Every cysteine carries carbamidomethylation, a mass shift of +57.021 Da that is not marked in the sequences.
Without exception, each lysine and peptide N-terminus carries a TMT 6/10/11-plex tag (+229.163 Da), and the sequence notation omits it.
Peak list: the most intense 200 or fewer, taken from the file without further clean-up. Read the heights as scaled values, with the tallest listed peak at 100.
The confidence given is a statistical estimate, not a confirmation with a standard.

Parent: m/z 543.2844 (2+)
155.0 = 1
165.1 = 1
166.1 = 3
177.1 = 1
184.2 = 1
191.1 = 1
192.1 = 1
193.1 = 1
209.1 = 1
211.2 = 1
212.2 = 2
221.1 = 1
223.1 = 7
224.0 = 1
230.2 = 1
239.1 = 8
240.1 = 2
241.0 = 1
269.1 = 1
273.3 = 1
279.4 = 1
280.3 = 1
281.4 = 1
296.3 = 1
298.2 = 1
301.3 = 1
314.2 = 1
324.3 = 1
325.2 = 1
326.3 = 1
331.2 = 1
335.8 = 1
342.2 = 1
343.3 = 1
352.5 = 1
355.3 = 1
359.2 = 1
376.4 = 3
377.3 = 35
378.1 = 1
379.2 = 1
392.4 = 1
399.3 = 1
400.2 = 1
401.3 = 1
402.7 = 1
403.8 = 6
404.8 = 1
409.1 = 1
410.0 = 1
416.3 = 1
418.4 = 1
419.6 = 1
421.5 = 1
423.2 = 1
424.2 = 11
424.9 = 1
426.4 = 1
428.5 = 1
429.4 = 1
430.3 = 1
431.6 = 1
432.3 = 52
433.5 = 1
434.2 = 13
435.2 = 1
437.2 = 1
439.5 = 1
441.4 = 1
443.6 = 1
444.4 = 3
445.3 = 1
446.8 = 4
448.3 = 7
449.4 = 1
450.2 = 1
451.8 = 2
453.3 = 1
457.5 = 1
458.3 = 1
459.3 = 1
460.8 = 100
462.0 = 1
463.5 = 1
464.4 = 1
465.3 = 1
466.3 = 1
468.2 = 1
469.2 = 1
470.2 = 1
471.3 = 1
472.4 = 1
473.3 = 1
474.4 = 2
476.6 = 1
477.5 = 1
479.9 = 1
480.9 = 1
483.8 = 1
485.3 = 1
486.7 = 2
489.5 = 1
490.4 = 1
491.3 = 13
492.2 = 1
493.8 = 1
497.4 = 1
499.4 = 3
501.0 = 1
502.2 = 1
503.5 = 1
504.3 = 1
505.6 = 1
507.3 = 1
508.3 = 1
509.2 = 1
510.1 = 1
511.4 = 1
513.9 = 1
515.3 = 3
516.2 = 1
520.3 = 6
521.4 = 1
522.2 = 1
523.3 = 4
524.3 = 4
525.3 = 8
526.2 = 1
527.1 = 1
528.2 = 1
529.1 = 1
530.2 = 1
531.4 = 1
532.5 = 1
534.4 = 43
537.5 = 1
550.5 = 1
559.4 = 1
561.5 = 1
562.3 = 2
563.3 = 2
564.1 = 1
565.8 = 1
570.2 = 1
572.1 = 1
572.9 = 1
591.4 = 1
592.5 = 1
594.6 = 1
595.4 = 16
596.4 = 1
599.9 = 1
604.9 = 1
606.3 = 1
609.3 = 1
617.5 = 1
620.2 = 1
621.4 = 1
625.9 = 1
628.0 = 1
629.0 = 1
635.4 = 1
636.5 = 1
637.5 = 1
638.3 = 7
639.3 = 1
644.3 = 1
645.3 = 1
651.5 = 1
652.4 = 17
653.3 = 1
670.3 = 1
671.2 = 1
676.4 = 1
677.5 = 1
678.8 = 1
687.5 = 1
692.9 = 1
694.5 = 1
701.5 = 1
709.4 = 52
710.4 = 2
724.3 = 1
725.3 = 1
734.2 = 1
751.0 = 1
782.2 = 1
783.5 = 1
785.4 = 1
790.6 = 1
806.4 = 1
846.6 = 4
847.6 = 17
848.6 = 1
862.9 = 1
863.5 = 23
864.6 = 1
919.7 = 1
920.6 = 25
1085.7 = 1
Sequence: AFFGGPGGF
ID confidence: near certain
Modifications: only the fixed ones | Formula: C51[13C]4H73N10[15N]O12 | Explained intensity: 46% | Bond coverage: 6 of 8 | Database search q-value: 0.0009 | Protein's organism: Homo sapiens | Peptide ends: one end was not made by the enzyme
Matched peaks:
166.1 → y1 +F
223.1 → y2 +G
377.3 → y4 +PG
434.2 → y5 +G
491.3 → y6 +G
638.3 → y7 +F
448.3 → b2 +AF
595.4 → b3 +F
652.4 → b4 +G
709.4 → b5 +G
863.5 → b7 +PG
920.6 → b8 +G
534.4 → p-18^2+
378.1 → y4 isotope
435.2 → y5 isotope
449.4 → b2 isotope
492.2 → y6 isotope
596.4 → b3 isotope
639.3 → y7 isotope
653.3 → b4 isotope
710.4 → b5 isotope
864.6 → b7 isotope

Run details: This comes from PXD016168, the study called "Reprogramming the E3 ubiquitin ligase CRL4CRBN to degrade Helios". organism=Homo sapiens. Proteolysis was carried out with trypsin. The spectra come from Orbitrap Fusion Lumos, and fragmentation was by CID. The fragment scans are low resolution (about ±0.5 m/z).